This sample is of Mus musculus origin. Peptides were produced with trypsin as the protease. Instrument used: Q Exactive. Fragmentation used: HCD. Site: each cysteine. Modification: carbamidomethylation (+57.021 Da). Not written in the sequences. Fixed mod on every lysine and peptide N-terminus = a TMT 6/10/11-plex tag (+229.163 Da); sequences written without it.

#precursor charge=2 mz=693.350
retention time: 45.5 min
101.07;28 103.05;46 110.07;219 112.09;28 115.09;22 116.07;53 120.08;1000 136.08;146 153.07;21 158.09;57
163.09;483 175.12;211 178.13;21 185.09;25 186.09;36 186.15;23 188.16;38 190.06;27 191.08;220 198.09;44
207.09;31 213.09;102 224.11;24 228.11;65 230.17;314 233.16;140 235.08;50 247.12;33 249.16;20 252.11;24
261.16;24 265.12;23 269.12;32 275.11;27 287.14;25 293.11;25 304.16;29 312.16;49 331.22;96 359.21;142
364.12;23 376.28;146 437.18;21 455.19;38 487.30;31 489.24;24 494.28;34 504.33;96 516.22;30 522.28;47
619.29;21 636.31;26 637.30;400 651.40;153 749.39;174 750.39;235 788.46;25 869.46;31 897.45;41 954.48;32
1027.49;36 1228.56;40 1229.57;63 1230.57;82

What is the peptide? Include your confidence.
EYDLFGQER
Estimated confidence: 0.99

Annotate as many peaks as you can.
101.07 imm Q, 112.09 imm R-NH3, 120.08 imm F, 136.08 imm Y, 158.09 y1-NH3, 175.12 y1, 186.09 int GQ, 230.17 cleaved tag, 233.16 int LF-CO, 261.16 int LF, 287.14 y2-NH3, 304.16 y2, 331.22 a1, 359.21 b1, 489.24 y4, 494.28 a2, 522.28 b2, 619.29 b3-H2O, 636.31 y5, 637.30 b3, 749.39 y6, 750.39 b4, 869.46 a5, 897.45 b5, 954.48 b6, 1027.49 y8

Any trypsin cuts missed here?
No.

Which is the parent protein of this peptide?
Ankyrin repeat and SOCS box protein 14 (Asb14, Q8C6Y6), residues 574 to 582.

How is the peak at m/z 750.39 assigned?
What appears at m/z 750.39 is b4, namely the first 4 residues (EYDL), charge 1+.